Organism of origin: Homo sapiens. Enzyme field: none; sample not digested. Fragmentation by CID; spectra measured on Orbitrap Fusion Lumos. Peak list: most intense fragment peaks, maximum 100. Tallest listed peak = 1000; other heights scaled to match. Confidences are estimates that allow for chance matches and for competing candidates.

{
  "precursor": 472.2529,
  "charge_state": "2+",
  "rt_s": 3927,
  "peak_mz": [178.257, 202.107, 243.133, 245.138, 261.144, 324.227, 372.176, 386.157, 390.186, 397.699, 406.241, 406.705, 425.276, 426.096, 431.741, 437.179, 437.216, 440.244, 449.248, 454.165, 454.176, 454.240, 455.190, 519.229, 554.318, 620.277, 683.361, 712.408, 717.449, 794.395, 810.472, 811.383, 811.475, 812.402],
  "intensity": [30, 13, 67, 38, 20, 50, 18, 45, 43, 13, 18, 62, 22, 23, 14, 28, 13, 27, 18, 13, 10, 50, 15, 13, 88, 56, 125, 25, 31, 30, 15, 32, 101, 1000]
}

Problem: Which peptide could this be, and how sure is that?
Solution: LPLTEEEL - 99%

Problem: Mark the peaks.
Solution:
  243.133 y2-18
  261.144 y2
  324.227 b3
  372.176 y3-18
  390.186 y3
  425.276 b4
  519.229 y4
  554.318 b5
  620.277 y5
  683.361 b6
  794.395 b7-18
  812.402 b7